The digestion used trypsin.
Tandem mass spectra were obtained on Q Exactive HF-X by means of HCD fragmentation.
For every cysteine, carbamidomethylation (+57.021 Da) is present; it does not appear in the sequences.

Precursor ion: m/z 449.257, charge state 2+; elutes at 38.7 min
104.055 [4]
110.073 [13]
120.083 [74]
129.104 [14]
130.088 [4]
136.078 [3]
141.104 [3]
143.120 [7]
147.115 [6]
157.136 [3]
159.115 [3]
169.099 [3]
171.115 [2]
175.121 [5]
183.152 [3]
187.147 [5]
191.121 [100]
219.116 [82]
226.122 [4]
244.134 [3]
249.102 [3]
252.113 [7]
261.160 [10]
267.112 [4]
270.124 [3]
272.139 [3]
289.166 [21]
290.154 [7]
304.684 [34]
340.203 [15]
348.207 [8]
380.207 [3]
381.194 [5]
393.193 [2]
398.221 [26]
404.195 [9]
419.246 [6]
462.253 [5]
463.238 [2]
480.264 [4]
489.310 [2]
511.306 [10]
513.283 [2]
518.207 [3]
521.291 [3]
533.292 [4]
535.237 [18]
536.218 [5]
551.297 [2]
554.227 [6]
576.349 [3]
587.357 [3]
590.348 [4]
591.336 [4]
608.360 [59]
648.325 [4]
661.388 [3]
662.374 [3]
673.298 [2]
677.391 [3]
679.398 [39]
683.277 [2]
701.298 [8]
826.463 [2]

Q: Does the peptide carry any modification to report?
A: No.

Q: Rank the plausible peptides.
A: AFAPLHNK 0.99

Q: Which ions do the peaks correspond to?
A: 110.073 H immonium, 120.083 F immonium, 129.104 y1-H2O, 130.088 y1-NH3, 141.104 int AP-CO, 147.115 y1, 169.099 int AP, 191.121 a2, 219.116 b2, 244.134 y2-NH3, 252.113 int HN, 261.160 y2, 290.154 b3, 304.684 y5(2+), 340.203 y6(2+), 348.207 int PLH, 380.207 y3-H2O, 381.194 y3-NH3, 398.221 y3, 419.246 int APLH, 462.253 int PLHN, 511.306 y4, 591.336 y5-NH3, 608.360 y5, 662.374 y6-NH3, 679.398 y6, 826.463 y7

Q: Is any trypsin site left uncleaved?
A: Count: 0.

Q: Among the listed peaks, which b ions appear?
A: b2 and b3.

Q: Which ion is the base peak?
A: The annotation at m/z 191.121 is a2, which stands for the first 2 residues (AF), charge 1+, minus CO.